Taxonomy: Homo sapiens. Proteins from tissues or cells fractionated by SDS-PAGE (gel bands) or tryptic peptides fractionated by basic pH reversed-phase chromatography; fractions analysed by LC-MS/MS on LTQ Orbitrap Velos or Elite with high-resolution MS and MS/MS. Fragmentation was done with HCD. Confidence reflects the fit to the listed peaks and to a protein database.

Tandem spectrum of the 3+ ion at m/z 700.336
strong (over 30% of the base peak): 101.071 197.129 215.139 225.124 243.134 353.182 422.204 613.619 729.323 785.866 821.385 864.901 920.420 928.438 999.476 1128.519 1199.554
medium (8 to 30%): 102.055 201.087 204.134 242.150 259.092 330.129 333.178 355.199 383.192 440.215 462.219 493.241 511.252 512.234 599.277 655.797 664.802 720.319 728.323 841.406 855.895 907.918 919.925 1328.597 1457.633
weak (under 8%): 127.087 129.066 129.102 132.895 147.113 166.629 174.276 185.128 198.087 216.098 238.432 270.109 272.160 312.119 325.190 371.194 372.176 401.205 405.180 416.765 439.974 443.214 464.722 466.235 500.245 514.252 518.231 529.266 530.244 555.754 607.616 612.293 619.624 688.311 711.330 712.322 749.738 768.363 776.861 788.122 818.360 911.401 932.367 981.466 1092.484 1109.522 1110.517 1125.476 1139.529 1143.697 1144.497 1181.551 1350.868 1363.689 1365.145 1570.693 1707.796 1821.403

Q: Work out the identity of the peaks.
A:
147.113  y1 +K
204.134  y2 +G
333.178  y3 +E
462.219  y4 +E
599.277  y5 +H
728.323  y6 +E
841.406  y7 +L
928.438  y8 +S
464.722  y8 2+
999.476  y9 +A
500.245  y9 2+
1128.519  y10 +E
1199.554  y11 +A
1328.597  y12 +E
664.802  y12 2+
1457.633  y13 +E
729.323  y13 2+
785.866  y14 2+ +L
821.385  y15 2+ +A
864.901  y16 2+ +S
619.624  y17 3+ +Q
243.134  b2 +EL
371.194  b3 +Q
529.266  b5 +SA
129.102  y1-H2O
981.466  y9-H2O
1110.517  y10-H2O
555.754  y10-H2O 2+
1181.551  y11-H2O
655.797  y12-H2O 2+
720.319  y13-H2O 2+
776.861  y14-H2O 2+
855.895  y16-H2O 2+
919.925  y17-H2O 2+
920.420  y17-NH3 2+
225.124  b2-H2O
353.182  b3-H2O
440.215  b4-H2O
511.252  b5-H2O
512.234  b5-NH3
102.055  a1
215.139  a2
185.128  int AL
198.087  int QS-H2O
201.087  int EA
216.098  int QS
242.150  int LQ
259.092  int EE
272.160  int SAL
312.119  int EEA-H2O
330.129  int EEA
372.176  int LEE
401.205  int SALE
443.214  int ALEE
101.071  imm. Q

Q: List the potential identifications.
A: ELQSALEEAEASLEHEEGK 0.99